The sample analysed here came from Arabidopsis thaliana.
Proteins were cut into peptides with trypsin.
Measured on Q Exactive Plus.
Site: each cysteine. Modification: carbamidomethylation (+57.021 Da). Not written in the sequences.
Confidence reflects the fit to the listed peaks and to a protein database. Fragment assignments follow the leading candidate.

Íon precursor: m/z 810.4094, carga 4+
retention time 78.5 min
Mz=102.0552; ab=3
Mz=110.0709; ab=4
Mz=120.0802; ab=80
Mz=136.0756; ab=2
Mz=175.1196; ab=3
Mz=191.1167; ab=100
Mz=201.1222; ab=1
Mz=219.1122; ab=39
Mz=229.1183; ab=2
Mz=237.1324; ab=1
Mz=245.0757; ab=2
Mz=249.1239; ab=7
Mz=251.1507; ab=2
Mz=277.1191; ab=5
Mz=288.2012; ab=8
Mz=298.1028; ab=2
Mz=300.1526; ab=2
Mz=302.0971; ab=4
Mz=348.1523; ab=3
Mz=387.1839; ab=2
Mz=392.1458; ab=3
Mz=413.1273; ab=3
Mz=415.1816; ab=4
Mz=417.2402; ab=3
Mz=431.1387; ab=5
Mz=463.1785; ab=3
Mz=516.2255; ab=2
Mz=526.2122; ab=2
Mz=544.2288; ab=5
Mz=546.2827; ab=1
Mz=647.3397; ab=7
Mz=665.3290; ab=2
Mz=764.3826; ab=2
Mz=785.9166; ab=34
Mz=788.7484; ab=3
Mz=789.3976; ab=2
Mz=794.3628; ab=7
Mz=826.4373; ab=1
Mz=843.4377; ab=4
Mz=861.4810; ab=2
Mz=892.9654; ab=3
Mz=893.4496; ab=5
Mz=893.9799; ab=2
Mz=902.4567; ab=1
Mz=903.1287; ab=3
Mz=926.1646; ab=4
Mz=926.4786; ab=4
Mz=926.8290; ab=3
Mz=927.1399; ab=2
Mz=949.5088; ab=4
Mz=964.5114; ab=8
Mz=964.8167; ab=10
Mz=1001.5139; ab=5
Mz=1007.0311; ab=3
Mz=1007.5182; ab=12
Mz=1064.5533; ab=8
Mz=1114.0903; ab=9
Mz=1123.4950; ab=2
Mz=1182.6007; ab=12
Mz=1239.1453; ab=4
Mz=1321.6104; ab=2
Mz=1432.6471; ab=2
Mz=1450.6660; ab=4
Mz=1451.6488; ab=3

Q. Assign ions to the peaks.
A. 102.06 imm E, 110.07 imm H, 120.08 imm F, 175.12 y1, 191.12 a2, 201.12 int DI-28, 219.11 b2, 229.12 int DI, 237.13 int HV, 245.08 int ED, 249.12 int FE-28, 251.15 int IH, 277.12 int FE, 288.20 y2, 300.15 int ADI, 302.10 int DAD, 348.15 b3, 392.15 int FED, 415.18 int DADI, 417.24 y3, 431.14 int EDAD, 463.18 b4, 546.28 y4, 647.34 y5, 785.92 y13^2+, 788.75 y20^3+, 826.44 y21^3+, 843.44 y14^2+, 861.48 y7, 892.97 y15^2+, 902.46 y23^3+, 926.16 y24^3+, 949.51 y16^2+, 964.51 y25^3+, 1007.03 y17^2+, 1007.52 y26^3+, 1064.55 y18^2+, 1114.09 y19^2+, 1182.60 y20^2+, 1239.15 y21^2+

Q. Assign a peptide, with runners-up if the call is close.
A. AFEDADIIHVDDIVDPVRDLETITEELR (secure)

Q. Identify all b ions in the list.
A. b2, b3 and b4.

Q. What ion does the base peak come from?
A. The peak at m/z 191.1167 is assigned to a2, which represents the first 2 residues (AF), charge 1+, minus CO.

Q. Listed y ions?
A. y1, y2, y3, y4, y5, y7, y13, y14, y15, y16, y17, y18, y19, y20, y21, y23, y24, y25 and y26.